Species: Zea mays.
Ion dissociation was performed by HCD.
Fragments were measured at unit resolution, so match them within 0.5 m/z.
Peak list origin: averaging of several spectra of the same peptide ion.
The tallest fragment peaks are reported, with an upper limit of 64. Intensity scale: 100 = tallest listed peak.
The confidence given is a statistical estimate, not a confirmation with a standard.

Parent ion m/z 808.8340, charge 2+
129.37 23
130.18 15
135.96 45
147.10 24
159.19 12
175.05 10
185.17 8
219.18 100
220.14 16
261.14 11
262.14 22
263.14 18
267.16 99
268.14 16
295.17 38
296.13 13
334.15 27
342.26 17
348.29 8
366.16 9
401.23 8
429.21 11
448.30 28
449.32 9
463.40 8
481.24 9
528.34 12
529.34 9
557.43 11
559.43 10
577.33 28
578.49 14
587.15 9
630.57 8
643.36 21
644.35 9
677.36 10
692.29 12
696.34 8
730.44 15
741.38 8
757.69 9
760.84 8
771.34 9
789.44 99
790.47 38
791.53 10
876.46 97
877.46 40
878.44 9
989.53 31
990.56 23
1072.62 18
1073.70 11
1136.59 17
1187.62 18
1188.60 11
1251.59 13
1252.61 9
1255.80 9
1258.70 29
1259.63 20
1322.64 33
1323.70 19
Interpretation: YMADM(+15.99)LSPDEWDK (prob. 99%)
Modifications: oxidation on M5 | Chemical formula: C70H101N15O25S2 | Theoretical neutral mass: 1615.6534 Da | Cleavages seen: 11 of 12
Assigned peaks: 789.44 is y6, 267.16 is a2, 876.46 is y7, 877.46 is y7 isotope, 790.47 is y6 isotope, 295.17 is b2, 1322.64 is y11, 989.53 is y8, 448.30 is y3, 577.33 is y4, 147.10 is y1, 990.56 is y8 isotope, 262.14 is y2, 1323.70 is y11 isotope, 1136.59 is y9, 578.49 is y4 isotope, 1251.59 is y10, 159.19 is W immonium, 692.29 is y5, 1252.61 is y10 isotope, 366.16 is b3, 481.24 is b4, 449.32 is y3 isotope, 348.29 is b3-H2O, 741.38 is b6